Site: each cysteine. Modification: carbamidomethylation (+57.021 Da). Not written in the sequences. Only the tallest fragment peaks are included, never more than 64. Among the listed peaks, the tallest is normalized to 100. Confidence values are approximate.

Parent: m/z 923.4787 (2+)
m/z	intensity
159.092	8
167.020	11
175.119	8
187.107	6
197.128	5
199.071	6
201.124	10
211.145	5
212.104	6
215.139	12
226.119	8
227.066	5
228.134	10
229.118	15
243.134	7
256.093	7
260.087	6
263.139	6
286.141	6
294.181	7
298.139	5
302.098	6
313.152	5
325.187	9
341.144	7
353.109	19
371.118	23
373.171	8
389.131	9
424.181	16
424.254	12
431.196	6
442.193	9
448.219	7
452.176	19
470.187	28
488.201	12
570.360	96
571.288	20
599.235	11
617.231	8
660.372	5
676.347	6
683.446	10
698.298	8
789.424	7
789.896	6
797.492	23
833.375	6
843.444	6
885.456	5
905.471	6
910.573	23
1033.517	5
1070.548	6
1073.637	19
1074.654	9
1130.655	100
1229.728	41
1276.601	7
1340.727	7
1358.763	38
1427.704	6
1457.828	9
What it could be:
* EDGSVEVGYINIPNLVK (firm)
Chemical formula: C82H132N20O28
Monoisotopic mass: 1844.9520 Da
Precursor error: -5.0 ppm
Bond coverage: 10 of 16
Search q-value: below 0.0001
Observed mass: 1844.943 Da
Fragment annotation:
- 187.107: internal SV
- 201.124: internal VE-CO
- 211.145: internal IP
- 212.104: internal PN
- 227.066: b2-H2O
- 228.134: internal IN
- 229.118: internal VE
- 260.087: internal DGS
- 286.141: internal EVG
- 302.098: b3
- 325.187: internal NIP
- 371.118: b4-H2O
- 373.171: internal GSVE
- 389.131: b4
- 424.254: internal PNLV
- 448.219: internal GYIN
- 470.187: b5-H2O
- 488.201: b5
- 570.360: y5
- 599.235: b6-H2O
- 617.231: b6
- 683.446: y6
- 698.298: b7-H2O
- 797.492: y7
- 910.573: y8
- 1073.637: y9
- 1130.655: y10
- 1229.728: y11
- 1276.601: b12
- 1358.763: y12
- 1457.828: y13

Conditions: The sample analysed here came from Aquifex aeolicus. Proteolysis: trypsin. Peptides were fragmented with HCD and the spectra were recorded on Q Exactive.